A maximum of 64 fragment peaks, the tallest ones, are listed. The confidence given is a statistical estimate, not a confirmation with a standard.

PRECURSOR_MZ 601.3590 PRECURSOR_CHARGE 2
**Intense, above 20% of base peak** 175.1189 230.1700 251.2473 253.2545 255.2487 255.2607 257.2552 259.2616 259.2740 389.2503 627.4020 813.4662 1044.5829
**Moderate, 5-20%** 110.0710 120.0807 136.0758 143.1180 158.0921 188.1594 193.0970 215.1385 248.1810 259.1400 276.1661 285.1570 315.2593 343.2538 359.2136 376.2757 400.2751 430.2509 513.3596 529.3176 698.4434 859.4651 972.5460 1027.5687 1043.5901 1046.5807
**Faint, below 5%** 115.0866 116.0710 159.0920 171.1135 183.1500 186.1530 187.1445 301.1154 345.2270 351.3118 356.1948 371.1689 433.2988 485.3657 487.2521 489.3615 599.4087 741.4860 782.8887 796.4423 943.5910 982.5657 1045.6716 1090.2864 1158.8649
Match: (tmt)-LGLNADLTR
Match confidence: secure
PTMs: a TMT 6/10/11-plex tag on the N-terminus
Molecular formula: C49[13C]4H93N14[15N]O16
Monoisotopic mass: 1200.7029 Da
Precursor error: +0.4 ppm
Explained intensity: 32%
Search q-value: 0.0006
Species: Mytilus galloprovincialis
Order not fixed by the main ion series: none
Fragment matches:
mz,ion
175.1189,y1
276.1661,y2
389.2503,y3
859.4651,y8
343.2538,b1
400.2751,b2
513.3596,b3
627.4020,b4
698.4434,b5
813.4662,b6
158.0921,y1-NH3
259.1400,y2-NH3
487.2521,y4-NH3
796.4423,b6-NH3
315.2593,a1
485.3657,a3
599.4087,a4
285.1570,GLN internal
301.1154,NAD internal
356.1948,GLNA internal
230.1700,whole tag

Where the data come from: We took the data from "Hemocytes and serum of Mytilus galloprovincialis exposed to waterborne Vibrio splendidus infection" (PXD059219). The sample derives from Mytilus galloprovincialis. Recorded for this sample: run type: fraction series; material: hemocytes; tmt mix: 5 control and 5 Vibrio splendidus infected pools; fraction: high pH fraction 5. Cleavage enzyme: trypsin. Mass spectrometer used: LTQ Orbitrap Elite.